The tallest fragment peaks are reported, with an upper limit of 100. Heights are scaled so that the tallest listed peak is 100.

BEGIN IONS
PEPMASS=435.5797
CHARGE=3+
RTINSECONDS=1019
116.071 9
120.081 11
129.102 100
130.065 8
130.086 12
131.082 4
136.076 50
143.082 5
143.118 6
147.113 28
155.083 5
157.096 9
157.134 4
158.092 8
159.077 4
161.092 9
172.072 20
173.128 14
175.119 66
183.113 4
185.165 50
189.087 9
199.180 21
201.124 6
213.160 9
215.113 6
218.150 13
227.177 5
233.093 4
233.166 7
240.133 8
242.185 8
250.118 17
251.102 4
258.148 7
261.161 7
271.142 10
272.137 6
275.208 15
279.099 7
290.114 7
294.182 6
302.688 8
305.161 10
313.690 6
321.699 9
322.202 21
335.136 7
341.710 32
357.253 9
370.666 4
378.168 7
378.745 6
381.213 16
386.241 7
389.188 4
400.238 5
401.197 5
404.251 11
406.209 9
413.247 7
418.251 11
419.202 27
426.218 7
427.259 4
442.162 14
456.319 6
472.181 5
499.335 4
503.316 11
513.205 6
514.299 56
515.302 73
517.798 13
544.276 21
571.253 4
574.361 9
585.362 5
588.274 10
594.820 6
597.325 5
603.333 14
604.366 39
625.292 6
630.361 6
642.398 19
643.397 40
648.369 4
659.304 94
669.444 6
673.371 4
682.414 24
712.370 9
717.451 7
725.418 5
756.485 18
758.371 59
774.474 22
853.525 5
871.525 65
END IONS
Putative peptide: VGNYPGITVEKK
Estimated confidence: secure
Modified residues: none; Molecular formula: C59H97N15O18; Error: +2.8 ppm; Share of listed intensity explained: 30%; Bond coverage: 11 of 11; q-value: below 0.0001; Protein's organism: Cellulophaga lytica; Measured neutral mass: 1303.717 Da; Order taken from the database: none
Explained peaks:
- 147.113: y1
- 275.208: y2
- 404.251: y3
- 503.316: y4
- 604.366: y5
- 302.688: y5++
- 717.451: y6
- 774.474: y7
- 871.525: y8
- 517.798: y9++
- 603.333: y11++
- 157.096: b2
- 271.142: b3
- 588.274: b6
- 130.086: y1-NH3
- 386.241: y3-H2O
- 427.259: y8-H2O++
- 594.820: y11-NH3++
- 571.253: b6-NH3
- 129.102: a2
- 335.136: internal GNY
- 597.325: internal PGITVE
- 136.076: imm Y
Another precursor seems to contribute: IVDYYAK, charge 2, m/z 436.23; its peaks: b2 213.160, y2 218.150, y3 381.213, y4 544.276, y5 659.304, y6 758.371

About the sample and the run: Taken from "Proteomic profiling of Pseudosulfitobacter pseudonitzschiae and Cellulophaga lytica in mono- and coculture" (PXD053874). Species in the dataset: Cellulophaga lytica and Pseudosulfitobacter pseudonitzschiae. The sample: material: cells from agar colonies; medium: RMAR agar (1.2% agar). Protease: trypsin. Precursors were fragmented using HCD; instrument: Orbitrap Exploris 480.